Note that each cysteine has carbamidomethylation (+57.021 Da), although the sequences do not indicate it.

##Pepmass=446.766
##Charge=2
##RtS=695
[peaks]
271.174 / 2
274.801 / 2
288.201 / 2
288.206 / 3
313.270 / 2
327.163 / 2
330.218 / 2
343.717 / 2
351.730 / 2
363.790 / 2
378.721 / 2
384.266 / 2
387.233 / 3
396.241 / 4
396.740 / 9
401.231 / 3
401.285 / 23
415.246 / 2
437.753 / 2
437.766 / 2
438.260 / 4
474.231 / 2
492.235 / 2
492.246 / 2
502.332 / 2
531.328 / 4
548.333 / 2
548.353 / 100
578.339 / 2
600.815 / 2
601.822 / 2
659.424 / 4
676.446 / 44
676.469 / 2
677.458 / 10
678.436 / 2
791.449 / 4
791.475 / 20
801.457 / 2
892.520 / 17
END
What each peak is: y2 at 288.201, y3 at 401.285, y4 at 548.353, y5 at 676.446, y6 at 791.475, y6 2+ at 396.241, b4 at 492.246, y2-NH3 at 271.174, y4-NH3 at 531.328, y5-NH3 at 659.424, y5-NH3 2+ at 330.218, y6-H2O 2+ at 387.233, b3-H2O at 327.163, b4-H2O at 474.231, p-H2O 2+ at 437.753, p at 892.520
Proposed peptides:
1. TDKFIIR, probability 99%
PTMs: none | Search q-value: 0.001 | Protein match: Large ribosomal subunit protein uL2 (rplB, Q9A8V0) | Protein positions: 264-270 | Species: Caulobacter vibrioides | Precursor neutral mass: 891.517 Da | Peptide ends: one end was not made by the enzyme | Order not shown by the fragments: I6-R7

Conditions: Material from Caulobacter vibrioides was analysed. Experimental condition: material: whole cells (total protein fraction). Digest: trypsin. The data come from timsTOF Pro.